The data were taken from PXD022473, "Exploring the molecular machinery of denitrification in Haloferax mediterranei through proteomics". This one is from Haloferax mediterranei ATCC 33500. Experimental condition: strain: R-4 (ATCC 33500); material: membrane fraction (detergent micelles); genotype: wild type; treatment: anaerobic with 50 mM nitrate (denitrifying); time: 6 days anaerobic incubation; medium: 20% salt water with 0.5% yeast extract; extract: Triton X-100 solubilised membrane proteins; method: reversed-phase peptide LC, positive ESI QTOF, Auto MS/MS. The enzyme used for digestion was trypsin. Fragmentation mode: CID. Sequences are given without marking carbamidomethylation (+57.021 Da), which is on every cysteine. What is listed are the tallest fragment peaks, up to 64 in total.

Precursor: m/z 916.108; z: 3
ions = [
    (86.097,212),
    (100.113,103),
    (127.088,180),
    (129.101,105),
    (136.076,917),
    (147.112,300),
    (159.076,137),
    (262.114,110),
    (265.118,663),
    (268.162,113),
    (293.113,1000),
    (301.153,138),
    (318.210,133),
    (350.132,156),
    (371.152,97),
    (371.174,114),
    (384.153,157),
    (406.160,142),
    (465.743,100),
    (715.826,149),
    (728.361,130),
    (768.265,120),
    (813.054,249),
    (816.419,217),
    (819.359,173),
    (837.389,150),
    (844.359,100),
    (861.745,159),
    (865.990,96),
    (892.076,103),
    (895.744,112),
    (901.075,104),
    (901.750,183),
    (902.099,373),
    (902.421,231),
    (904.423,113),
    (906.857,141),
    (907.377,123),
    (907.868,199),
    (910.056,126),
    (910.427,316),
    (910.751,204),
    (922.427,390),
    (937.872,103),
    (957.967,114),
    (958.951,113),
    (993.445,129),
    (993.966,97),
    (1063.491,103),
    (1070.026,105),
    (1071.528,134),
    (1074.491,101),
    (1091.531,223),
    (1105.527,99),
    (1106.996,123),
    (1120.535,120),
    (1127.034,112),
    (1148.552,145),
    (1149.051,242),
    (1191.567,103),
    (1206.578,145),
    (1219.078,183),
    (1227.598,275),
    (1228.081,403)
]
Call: YEGTGGPVAALGGWHMTMNPNATDK(carb)K
Certainty: toss-up
Runners-up: YEGTGGPVAALGGWHMTMNPNATDKK(carb) (toss-up)
The fragments leave the site open.
From protein: Extracellular solute-binding protein (rbsB-2, I3R826)
Peak annotations for the first candidate:
86.097 → imm(L/I)
129.101 → y1-H2O
136.076 → imm(Y)
147.112 → y1
159.076 → internal GT
265.118 → a2
293.113 → b2
318.210 → y2
350.132 → b3
465.743 → y8(2+)
715.826 → y12(2+)
816.419 → y7
837.389 → y14(2+)
861.745 → y25(3+)
910.427 → prec-NH3(3+)
922.427 → y16(2+)
957.967 → y17(2+)
1091.531 → y20(2+)
1106.996 → b22(2+)
1148.552 → y22(2+)
1149.051 → y22(2+)+i
1219.078 → y24-NH3(2+)
1227.598 → y24(2+)